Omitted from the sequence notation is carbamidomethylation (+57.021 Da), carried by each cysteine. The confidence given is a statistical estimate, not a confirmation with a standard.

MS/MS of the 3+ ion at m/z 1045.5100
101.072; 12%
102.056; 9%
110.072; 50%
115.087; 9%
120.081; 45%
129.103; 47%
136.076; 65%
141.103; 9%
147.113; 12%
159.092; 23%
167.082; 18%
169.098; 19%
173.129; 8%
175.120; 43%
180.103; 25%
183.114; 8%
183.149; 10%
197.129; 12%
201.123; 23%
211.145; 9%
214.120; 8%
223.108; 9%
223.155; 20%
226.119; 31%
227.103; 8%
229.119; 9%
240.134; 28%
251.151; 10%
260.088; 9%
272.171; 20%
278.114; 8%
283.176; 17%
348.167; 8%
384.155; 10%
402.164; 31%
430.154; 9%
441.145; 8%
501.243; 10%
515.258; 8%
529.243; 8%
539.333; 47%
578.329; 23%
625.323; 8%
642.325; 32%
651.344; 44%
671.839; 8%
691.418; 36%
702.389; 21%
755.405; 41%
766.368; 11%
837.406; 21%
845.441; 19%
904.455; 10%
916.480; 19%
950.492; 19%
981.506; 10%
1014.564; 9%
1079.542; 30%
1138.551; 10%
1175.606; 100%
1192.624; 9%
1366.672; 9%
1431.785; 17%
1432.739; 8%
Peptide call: HLDYLIQCTNEMNVNIPQLADSLFER as its M+1 isotope
Certainty: 90%
Modified residues: only the fixed ones
Chemical formula: C136H213N37O44S2
Intensity explained: 51%
Cleavages seen: 11 of 25
Neutral mass: 3133.508 Da (M+1 peak)
Residues the ladder does not order: H1-L2, D3-Y4, Q7-I16, P17-Q18, S22-L23, F24-E25
What each peak is:
- 175.12: y1
- 226.12: y3 2+
- 651.34: y5
- 766.37: y6
- 837.41: y7
- 950.49: y8
- 1175.61: y10
- 251.15: b2
- 529.24: b4
- 642.33: b5
- 755.41: b6
- 348.17: b3-H2O
- 223.16: a2
- 501.24: a4
- 173.13: int SL-CO
- 183.11: int SL-H2O
- 183.15: int IP-CO
- 201.12: int SL
- 211.15: int IP
- 214.12: int NV
- 229.12: int LD
- 101.07: imm(Q)
- 102.06: imm(E)
- 110.07: imm(H)
- 120.08: imm(F)
- 136.08: imm(Y)

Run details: The origin of the sample is Homo sapiens. Sample details: material: primary fibroblasts; treatment: untreated control; extract: nuclear protein fraction; method: LC-MS/MS Q Exactive, data-dependent, label-free. The protease used was trypsin. For these spectra the fragmentation method was HCD.